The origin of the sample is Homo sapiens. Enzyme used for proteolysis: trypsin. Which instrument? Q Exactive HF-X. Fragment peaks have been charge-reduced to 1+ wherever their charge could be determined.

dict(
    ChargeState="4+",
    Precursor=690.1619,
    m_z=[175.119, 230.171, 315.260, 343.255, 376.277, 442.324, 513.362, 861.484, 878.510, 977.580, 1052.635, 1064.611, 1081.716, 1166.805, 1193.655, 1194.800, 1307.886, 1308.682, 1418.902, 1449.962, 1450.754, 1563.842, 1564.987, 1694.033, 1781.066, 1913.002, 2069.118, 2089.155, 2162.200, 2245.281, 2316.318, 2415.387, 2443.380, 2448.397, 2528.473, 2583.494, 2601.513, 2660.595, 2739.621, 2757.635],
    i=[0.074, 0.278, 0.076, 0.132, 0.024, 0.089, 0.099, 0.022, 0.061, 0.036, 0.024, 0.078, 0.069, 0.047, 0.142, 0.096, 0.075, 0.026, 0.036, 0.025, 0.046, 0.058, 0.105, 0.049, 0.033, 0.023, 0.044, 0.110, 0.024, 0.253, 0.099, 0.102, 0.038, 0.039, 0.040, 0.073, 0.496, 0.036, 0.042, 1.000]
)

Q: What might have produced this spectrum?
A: [TMT6plex]-IVAPGK[TMT6plex]GILAADESVGSMAK[TMT6plex]R
Match confidence: confident

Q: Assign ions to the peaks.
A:
m/z 175.119: y1
m/z 230.171: tag ion
m/z 315.260: a1
m/z 343.255: b1
m/z 442.324: b2
m/z 513.362: b3
m/z 861.484: y6-NH3
m/z 878.510: y6
m/z 977.580: y7
m/z 1064.611: y8
m/z 1081.716: b7
m/z 1166.805: a8
m/z 1193.655: y9
m/z 1194.800: b8
m/z 1307.886: b9
m/z 1308.682: y10
m/z 1449.962: b11
m/z 1450.754: y12
m/z 1563.842: y13
m/z 1564.987: b12
m/z 1694.033: b13
m/z 1781.066: b14
m/z 2245.281: y18
m/z 2316.318: y19
m/z 2415.387: y20
m/z 2757.635: precursor

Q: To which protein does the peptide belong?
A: Fructose-bisphosphate aldolase C (ALDOC, P09972), residues 23 to 43.

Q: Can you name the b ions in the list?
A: b1, b2, b3, b7, b8, b9, b11, b12, b13 and b14.